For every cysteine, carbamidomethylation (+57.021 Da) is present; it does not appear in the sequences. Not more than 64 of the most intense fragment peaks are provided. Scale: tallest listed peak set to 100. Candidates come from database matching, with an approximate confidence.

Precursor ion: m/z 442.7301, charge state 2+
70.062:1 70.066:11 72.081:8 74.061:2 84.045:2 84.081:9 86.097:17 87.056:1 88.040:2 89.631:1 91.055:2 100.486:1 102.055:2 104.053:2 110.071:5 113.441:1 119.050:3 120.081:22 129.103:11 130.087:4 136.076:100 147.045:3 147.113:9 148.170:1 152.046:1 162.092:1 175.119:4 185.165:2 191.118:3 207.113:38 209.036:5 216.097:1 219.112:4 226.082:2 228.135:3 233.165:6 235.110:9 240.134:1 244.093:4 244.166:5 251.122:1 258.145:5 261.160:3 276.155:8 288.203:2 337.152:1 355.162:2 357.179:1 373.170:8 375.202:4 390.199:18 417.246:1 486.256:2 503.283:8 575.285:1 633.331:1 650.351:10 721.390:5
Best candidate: YAFINEK [confident, 99%]
Chemical formula: C42H61N9O12 | Cleavages seen: 6 of 6 | Neutral mass: 883.446 Da | Stretches of unproven order: none
Marked peaks:
70.062 1 ?
70.066 11 ?
72.081 8 ?
74.061 2 ?
84.045 2 imm. E-H2O
84.081 9 imm. K-NH3
86.097 17 imm. L/I
87.056 1 imm. N
88.040 2 ?
89.631 1 ?
91.055 2 ?
100.486 1 ?
102.055 2 imm. E
104.053 2 ?
110.071 5 ?
113.441 1 ?
119.050 3 ?
120.081 22 imm. F
129.103 11 y1-H2O
130.087 4 y1-NH3
136.076 100 imm. Y
147.045 3 ?
147.113 9 y1
148.170 1 ?
152.046 1 ?
162.092 1 ?
175.119 4 ?
185.165 2 ?
191.118 3 int AF-CO
207.113 38 a2
209.036 5 ?
216.097 1 int NE-CO
219.112 4 int AF
226.082 2 int NE-H2O
228.135 3 int IN
233.165 6 int FI-CO
235.110 9 b2
240.134 1 ?
244.093 4 int NE
244.166 5 ?
251.122 1 ?
258.145 5 y2-H2O
261.160 3 int FI
276.155 8 y2
288.203 2 ?
337.152 1 ?
355.162 2 ?
357.179 1 int INE
373.170 8 y3-NH3
375.202 4 int FIN
390.199 18 y3
417.246 1 ?
486.256 2 y4-NH3
503.283 8 y4
575.285 1 ?
633.331 1 y5-NH3
650.351 10 y5
721.390 5 y6

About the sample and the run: This sample is of Trichuris suis origin. The protease used was trypsin. These spectra were measured on Q Exactive.